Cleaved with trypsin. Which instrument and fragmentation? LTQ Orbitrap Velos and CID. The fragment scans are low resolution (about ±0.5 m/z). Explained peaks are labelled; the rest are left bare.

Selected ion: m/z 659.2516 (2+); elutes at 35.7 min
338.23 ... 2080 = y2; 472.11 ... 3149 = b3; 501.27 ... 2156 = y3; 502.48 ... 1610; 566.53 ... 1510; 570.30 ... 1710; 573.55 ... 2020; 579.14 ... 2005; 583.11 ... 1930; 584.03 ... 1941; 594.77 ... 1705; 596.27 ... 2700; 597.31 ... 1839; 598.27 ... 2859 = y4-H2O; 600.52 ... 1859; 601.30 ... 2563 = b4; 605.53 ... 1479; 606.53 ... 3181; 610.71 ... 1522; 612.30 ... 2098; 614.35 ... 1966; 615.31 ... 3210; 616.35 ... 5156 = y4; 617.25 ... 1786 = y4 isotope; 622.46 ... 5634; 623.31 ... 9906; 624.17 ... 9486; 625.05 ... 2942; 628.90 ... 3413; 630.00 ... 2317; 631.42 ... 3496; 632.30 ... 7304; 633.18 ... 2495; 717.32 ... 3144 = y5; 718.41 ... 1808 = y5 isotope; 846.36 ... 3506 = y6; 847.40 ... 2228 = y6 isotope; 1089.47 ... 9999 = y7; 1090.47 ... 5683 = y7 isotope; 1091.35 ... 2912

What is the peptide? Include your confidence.
DIY[Phospho]ETDYYR
How sure: 0.99
Next best: nothing close

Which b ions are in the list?
b3 and b4.

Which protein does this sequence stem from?
Insulin receptor (INSR, P06213), residues 1183 to 1191; number of other genes with the same peptide: 1.

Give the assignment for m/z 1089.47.
It is y7 at m/z 1089.47: the last 7 residues (YETDYYR), charge 1+.

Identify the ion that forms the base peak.
That's y7 at m/z 1089.47, in other words the last 7 residues (YETDYYR), charge 1+.